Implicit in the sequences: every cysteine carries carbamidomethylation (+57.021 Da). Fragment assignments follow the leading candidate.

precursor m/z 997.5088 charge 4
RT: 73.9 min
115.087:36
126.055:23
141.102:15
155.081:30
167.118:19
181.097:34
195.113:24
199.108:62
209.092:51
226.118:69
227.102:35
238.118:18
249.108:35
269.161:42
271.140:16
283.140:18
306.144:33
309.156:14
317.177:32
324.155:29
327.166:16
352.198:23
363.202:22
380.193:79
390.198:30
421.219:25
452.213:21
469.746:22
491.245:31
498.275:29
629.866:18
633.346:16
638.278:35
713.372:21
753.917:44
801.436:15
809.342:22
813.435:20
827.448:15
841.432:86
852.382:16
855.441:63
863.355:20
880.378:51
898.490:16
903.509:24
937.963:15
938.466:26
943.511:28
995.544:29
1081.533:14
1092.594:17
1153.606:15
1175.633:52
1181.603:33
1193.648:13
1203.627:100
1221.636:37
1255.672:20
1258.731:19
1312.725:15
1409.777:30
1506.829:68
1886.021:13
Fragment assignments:
- y4, 491.245
- y11, 1312.725
- y12 +P, 1409.777
- y13 +P, 1506.829
- y13++, 753.917
- y17, 1886.021
- y17++, 943.511
- b2 +EP, 227.102
- b3 +P, 324.155
- b12, 1221.636
- b2-H2O, 209.092
- b3-H2O, 306.144
- b7-H2O, 713.372
- b8-H2O, 841.432
- b8-H2O++, 421.219
- b9-H2O++, 469.746
- b12-H2O, 1203.627
- a2, 199.108
- a12, 1193.648
- APG internal, 226.118
- NAP internal, 283.140
- PPPA internal, 363.202
- PGPQ internal, 380.193
- PPEQ internal, 452.213
- PPPGRQ internal, 633.346
- PPEQAD internal, 638.278
Suggested sequence: EPPPPGRQPPPAPPEQADGNAPGPQPPPVRIQDIKTEN picked at isotope +1, 0.60 or another sequence or form, 0.40

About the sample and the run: The material is from Homo sapiens. Ni-NTA purification of 6His-SUMO2(T90K) conjugates from HEK293 cell lysates, Lys-C (optionally Glu-C) digestion, anti-diGly-lysine peptide immunoprecipitation, LC-MS/MS on Q Exactive. Sample details: material: cells; method: Q Exactive LC-MS/MS. The experiment used HCD for fragmentation.